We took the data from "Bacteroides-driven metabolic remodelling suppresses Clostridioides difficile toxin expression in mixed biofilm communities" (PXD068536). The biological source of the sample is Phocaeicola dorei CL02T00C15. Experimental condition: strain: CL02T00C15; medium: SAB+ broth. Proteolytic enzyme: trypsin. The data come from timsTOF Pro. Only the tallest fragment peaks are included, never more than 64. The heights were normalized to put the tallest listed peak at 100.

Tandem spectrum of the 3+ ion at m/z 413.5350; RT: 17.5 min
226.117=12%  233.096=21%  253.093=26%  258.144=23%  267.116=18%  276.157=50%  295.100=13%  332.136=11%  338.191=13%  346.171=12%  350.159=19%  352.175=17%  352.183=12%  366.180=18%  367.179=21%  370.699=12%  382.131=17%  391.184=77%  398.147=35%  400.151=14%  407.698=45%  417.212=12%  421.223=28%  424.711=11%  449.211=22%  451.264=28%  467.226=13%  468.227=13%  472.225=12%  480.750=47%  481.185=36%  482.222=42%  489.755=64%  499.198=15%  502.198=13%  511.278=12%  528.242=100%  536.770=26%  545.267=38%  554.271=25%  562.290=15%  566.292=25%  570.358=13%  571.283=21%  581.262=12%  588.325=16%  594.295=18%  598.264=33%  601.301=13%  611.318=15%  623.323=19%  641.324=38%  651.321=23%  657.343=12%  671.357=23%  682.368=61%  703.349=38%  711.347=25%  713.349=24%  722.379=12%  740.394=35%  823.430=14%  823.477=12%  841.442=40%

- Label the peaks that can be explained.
  * 233.10 = a2
* 253.09 = int HD
* 258.14 = y2-H2O
* 276.16 = y2
* 366.18 = int IHD
* 370.70 = y6²⁺
* 391.18 = y3
* 398.15 = b3
* 421.22 = y7²⁺
* 424.71 = b7²⁺
* 451.26 = int HTVI
* 467.23 = int EHTV
* 480.75 = y8-H2O²⁺
* 481.19 = b4-H2O
* 482.22 = b8²⁺
* 489.76 = y8²⁺
* 499.20 = b4
* 528.24 = y4
* 545.27 = y9-H2O²⁺
* 554.27 = y9²⁺
* 598.26 = b5
* 623.32 = y5-H2O
* 641.32 = y5
* 711.35 = b6
* 722.38 = y6-H2O
* 740.39 = y6
* 823.43 = y7-H2O
* 841.44 = y7

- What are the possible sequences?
  MEHTVIHDEK
Probability correct: 0.99
Alternatives: -

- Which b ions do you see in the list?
  b3, b4, b5, b6, b7 and b8.

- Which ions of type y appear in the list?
  y2, y3, y4, y5, y6, y7, y8 and y9.

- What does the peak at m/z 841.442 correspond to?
  The peak at m/z 841.442 is assigned to y7, which represents the last 7 residues (TVIHDEK), charge 1+.